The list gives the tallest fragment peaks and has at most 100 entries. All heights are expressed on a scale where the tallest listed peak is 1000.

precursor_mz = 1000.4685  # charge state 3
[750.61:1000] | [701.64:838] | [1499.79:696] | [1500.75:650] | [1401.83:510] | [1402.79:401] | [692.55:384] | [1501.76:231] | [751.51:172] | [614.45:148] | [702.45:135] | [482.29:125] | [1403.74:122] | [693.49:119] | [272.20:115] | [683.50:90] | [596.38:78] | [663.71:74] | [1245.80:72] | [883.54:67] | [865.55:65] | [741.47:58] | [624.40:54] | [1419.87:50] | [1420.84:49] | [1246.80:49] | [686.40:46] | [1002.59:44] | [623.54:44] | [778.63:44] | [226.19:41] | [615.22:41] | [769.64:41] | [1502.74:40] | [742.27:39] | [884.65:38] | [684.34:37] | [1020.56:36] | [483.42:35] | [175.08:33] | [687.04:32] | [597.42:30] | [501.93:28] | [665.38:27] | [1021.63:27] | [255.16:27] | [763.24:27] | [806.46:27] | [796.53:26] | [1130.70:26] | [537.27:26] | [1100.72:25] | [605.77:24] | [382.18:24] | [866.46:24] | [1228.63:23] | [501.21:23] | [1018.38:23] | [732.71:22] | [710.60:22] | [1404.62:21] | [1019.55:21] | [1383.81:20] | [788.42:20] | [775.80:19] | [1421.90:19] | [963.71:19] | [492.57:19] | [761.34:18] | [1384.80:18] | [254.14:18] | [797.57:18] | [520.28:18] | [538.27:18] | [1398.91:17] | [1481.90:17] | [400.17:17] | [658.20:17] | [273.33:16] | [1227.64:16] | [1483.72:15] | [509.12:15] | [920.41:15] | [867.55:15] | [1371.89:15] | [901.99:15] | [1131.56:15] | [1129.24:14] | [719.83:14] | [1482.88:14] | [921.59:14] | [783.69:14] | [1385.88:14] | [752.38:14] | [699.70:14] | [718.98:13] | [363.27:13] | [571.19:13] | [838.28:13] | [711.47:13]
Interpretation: unassigned
Observed mass: 2998.384 Da

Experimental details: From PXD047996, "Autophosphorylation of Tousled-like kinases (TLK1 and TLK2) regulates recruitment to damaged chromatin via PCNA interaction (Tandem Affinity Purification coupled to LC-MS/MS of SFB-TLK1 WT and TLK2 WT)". Source species: Homo sapiens. Experimental condition: strain: HEK293T; material: cell lysate, soluble fraction; genotype: overexpression of SFB-tagged TLK2 wild type; treatment: bait SFB-TLK2; time: 24 hours after transfection; medium: DMEM with 10% fetal bovine serum; extract: tandem affinity purification (streptavidin, S-protein). MS instrument: Orbitrap Fusion. Fragment masses are of low resolution, good to about 0.5 m/z.